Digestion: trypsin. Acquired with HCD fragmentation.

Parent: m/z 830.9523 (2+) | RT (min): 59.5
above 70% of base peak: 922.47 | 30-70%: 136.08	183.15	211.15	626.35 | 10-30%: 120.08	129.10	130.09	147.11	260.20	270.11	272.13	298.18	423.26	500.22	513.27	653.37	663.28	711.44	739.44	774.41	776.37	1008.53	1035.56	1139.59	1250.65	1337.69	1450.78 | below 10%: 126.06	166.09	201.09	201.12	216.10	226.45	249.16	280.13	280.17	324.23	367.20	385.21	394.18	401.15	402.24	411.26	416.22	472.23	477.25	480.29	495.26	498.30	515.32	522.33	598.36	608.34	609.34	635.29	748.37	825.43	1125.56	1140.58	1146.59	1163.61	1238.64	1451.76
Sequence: IPLSSQLPGDMVYIK
ID confidence: high, 99%
PTMs: none; Calculated mass: 1659.8906 Da; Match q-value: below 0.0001; Neutral mass: 1659.890 Da; Order taken from the database: G9-D10
Fragment ions:
y1-H2O	129.10
y1-NH3	130.09
immonium Y	136.08
y1	147.11
a2	183.15
int LS	201.12
b2	211.15
int SQ	216.10
y2	260.20
int PGD	270.11
int PLS-H2O	280.17
int PLS	298.18
b3	324.23
int PLSS	385.21
int MVY	394.18
int PGDM	401.15
b4	411.26
int LSSQ	416.22
y3	423.26
b5-H2O	480.29
b5	498.30
int PGDMV	500.22
int PLSSQ	513.27
y4	522.33
a6	598.36
b6-H2O	608.34
b6	626.35
y5	653.37
int PGDMVY	663.28
a7	711.44
b7	739.44
y14(2+)	774.41
y7	825.43
y8	922.47
b10	1008.53
y9	1035.56
b11	1139.59
y10-NH3	1146.59
y10	1163.61
b12	1238.64
y11	1250.65
y12	1337.69
y13	1450.78